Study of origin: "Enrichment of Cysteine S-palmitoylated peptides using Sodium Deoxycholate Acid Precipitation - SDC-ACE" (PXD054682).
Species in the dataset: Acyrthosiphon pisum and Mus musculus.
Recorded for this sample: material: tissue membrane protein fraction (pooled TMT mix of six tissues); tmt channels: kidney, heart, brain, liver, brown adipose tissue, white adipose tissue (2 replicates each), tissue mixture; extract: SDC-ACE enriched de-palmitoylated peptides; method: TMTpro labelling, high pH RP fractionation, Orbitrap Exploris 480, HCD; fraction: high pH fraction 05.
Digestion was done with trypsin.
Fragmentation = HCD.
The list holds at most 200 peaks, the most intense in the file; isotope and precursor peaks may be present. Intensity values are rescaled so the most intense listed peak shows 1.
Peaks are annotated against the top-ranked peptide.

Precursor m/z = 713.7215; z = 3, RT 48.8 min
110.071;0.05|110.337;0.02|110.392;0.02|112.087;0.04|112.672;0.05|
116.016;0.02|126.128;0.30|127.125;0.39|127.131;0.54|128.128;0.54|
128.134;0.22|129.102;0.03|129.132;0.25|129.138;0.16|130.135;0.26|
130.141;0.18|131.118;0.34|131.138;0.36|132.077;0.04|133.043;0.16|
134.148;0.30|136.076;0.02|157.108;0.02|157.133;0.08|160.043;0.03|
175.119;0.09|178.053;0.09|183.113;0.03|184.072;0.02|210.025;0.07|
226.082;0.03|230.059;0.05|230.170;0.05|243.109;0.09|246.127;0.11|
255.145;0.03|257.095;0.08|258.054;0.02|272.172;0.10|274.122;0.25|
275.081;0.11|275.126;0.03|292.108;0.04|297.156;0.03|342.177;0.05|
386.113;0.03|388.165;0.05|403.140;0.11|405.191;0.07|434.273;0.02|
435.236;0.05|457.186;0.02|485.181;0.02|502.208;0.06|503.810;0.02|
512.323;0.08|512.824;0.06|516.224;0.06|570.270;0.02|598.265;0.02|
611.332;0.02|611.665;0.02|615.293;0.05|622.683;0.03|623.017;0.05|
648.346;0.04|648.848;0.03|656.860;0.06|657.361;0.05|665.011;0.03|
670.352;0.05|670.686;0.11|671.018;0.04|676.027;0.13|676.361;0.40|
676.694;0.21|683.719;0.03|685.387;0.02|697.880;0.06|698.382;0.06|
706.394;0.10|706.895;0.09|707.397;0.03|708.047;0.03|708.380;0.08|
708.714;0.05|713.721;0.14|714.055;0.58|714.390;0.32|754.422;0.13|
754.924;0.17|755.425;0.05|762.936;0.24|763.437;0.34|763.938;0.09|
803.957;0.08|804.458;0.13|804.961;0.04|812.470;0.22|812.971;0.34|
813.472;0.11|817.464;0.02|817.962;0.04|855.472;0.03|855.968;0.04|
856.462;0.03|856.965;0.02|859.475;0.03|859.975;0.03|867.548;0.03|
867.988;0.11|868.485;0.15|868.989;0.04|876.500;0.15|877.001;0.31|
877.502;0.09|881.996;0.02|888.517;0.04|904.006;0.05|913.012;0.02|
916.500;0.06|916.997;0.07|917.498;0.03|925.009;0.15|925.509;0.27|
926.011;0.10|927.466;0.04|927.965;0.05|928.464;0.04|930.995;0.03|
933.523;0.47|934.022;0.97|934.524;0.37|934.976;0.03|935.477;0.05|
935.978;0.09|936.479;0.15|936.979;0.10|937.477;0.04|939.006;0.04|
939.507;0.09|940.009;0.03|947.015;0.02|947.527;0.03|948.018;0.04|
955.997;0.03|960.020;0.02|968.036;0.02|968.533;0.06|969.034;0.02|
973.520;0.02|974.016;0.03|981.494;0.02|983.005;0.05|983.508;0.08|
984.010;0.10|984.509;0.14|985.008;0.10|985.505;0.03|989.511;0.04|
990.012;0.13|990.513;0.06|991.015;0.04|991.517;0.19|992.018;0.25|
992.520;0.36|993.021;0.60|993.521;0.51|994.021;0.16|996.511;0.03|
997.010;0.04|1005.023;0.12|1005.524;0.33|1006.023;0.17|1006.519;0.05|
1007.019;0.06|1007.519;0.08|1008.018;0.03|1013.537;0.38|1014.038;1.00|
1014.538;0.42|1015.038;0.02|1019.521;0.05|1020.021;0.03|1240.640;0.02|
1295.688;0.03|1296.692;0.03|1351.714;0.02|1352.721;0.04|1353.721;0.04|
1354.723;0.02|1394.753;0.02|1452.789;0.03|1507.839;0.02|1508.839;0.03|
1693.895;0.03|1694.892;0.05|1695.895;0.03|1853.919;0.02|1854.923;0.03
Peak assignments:
y1 175.119
y2 272.172
y3 435.236
y4^2+ 434.273
y5^2+ 512.323
y7^2+ 656.860
y8^2+ 706.394
y9^2+ 762.936
y10^2+ 812.470
y11^2+ 876.500
y12^2+ 933.523
y12^3+ 622.683
y13^2+ 1013.537
y13^3+ 676.027
b2 274.122
b3 388.165
b4 516.224
b5 615.293
y1-H2O 157.108
y2-NH3 255.145
y5-NH3^2+ 503.810
y7-NH3 1295.688
y7-NH3^2+ 648.346
y8-NH3 1394.753
y8-NH3^2+ 697.880
y9-NH3 1507.839
y9-NH3^2+ 754.422
y10-NH3^2+ 803.957
y11-NH3^2+ 867.988
y12-NH3^2+ 925.009
y13-NH3^2+ 1005.023
b5-NH3 598.265
a2 246.127
precursor-NH3^3+ 708.047
precursor^3+ 713.721
internal NQV 342.177
internal C[+57.0215]NQ 403.140
internal C[+57.0215]NQV 502.208
immonium R-NH3 112.087
immonium C(cam) 133.043
immonium Y 136.076
tag reporter 126.128
tag reporter 127.125
tag reporter 127.131
tag reporter 128.128
tag reporter 128.134
tag reporter 129.132
tag reporter 129.138
tag reporter 130.135
tag reporter 130.141
tag reporter 131.138
tag reporter 134.148
b2 13C 275.126
y5^2+ 13C 512.824
y12^3+ 13C 623.017
y7-NH3^2+ 13C 648.848
y7^2+ 13C 657.361
y8-NH3^2+ 13C 698.382
y8^2+ 13C 706.895
y8^2+ 13C2 707.397
precursor-NH3^3+ 13C 708.380
precursor-NH3^3+ 13C2 708.714
y9-NH3^2+ 13C 754.924
y9-NH3^2+ 13C2 755.425
y9^2+ 13C 763.437
y9^2+ 13C2 763.938
y10-NH3^2+ 13C 804.458
y10-NH3^2+ 13C2 804.961
y10^2+ 13C 812.971
y10^2+ 13C2 813.472
y11-NH3^2+ 13C 868.485
y11-NH3^2+ 13C2 868.989
y11^2+ 13C 877.001
y11^2+ 13C2 877.502
y12-NH3^2+ 13C 925.509
y12-NH3^2+ 13C2 926.011
y12^2+ 13C 934.022
y12^2+ 13C2 934.524
y7-NH3 13C 1296.692
y9-NH3 13C 1508.839
What it could be:
  IC[+57.0215]NQVLVC[+57.0215]ERK[+304.2071]YPR - very high
Mass error: +0.6 ppm
Matched intensity: 53%
Backbone bonds with an ion: 12 of 13
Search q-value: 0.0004
Protein's organism: Mus musculus
Precursor neutral mass: 2138.143 Da